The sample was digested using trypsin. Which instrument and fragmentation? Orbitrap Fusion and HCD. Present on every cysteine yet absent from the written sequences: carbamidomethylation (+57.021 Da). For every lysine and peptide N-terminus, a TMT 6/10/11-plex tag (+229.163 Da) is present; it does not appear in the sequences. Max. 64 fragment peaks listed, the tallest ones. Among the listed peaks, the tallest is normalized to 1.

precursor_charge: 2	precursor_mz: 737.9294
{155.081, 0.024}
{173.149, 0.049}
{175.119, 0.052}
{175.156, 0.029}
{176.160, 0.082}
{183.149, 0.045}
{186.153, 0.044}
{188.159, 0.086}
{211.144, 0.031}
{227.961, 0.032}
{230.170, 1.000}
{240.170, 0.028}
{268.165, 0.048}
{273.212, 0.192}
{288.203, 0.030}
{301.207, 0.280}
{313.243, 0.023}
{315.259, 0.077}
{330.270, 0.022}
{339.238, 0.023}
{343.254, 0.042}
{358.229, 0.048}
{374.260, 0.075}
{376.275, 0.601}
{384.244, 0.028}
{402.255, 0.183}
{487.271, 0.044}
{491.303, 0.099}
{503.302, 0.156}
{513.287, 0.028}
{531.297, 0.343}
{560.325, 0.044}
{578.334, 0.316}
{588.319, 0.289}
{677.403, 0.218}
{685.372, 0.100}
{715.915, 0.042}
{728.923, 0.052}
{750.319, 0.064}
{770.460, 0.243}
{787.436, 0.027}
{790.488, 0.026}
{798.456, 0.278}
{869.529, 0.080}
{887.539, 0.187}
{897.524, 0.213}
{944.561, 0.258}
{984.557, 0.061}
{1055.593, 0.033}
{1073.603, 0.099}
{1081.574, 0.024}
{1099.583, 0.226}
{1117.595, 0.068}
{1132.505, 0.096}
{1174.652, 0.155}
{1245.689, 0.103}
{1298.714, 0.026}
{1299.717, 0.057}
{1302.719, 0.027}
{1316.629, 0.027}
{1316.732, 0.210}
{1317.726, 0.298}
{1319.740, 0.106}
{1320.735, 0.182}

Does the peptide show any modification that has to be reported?
No, none to report.

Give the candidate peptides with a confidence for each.
ATEGPIVSDK, probability 99%

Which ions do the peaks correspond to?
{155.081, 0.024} [internal-GP]
{173.149, 0.049} [?]
{175.119, 0.052} [?]
{175.156, 0.029} [?]
{176.160, 0.082} [?]
{183.149, 0.045} [internal-PI-CO]
{186.153, 0.044} [?]
{188.159, 0.086} [?]
{211.144, 0.031} [internal-PI]
{227.961, 0.032} [?]
{230.170, 1.000} [tag ion]
{240.170, 0.028} [?]
{268.165, 0.048} [internal-GPI]
{273.212, 0.192} [a1]
{288.203, 0.030} [?]
{301.207, 0.280} [b1]
{313.243, 0.023} [?]
{315.259, 0.077} [?]
{330.270, 0.022} [?]
{339.238, 0.023} [?]
{343.254, 0.042} [?]
{358.229, 0.048} [?]
{374.260, 0.075} [a2]
{376.275, 0.601} [y1]
{384.244, 0.028} [b2-H2O]
{402.255, 0.183} [b2]
{487.271, 0.044} [?]
{491.303, 0.099} [y2]
{503.302, 0.156} [a3]
{513.287, 0.028} [b3-H2O]
{531.297, 0.343} [b3]
{560.325, 0.044} [y3-H2O]
{578.334, 0.316} [y3]
{588.319, 0.289} [b4]
{677.403, 0.218} [y4]
{685.372, 0.100} [b5]
{715.915, 0.042} [?]
{728.923, 0.052} [prec-H2O++]
{750.319, 0.064} [?]
{770.460, 0.243} [a6]
{787.436, 0.027} [?]
{790.488, 0.026} [y5]
{798.456, 0.278} [b6]
{869.529, 0.080} [y6-H2O]
{887.539, 0.187} [y6]
{897.524, 0.213} [b7]
{944.561, 0.258} [y7]
{984.557, 0.061} [b8]
{1055.593, 0.033} [y8-H2O]
{1073.603, 0.099} [y8]
{1081.574, 0.024} [b9-H2O]
{1099.583, 0.226} [b9]
{1117.595, 0.068} [?]
{1132.505, 0.096} [?]
{1174.652, 0.155} [y9]
{1245.689, 0.103} [?]
{1298.714, 0.026} [?]
{1299.717, 0.057} [?]
{1302.719, 0.027} [?]
{1316.629, 0.027} [?]
{1316.732, 0.210} [?]
{1317.726, 0.298} [?]
{1319.740, 0.106} [?]
{1320.735, 0.182} [?]

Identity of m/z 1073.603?
The peak at m/z 1073.603 comes from y8, that is, the last 8 residues (EGPIVSDK), charge 1+.

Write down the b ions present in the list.
b1, b2, b3, b4, b5, b6, b7, b8 and b9.

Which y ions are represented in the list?
y1, y2, y3, y4, y5, y6, y7, y8 and y9.

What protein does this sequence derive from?
Proteasome subunit beta (Prosbeta2R1, Q86NT6), residues 69 to 78 (shared; other genes: 2).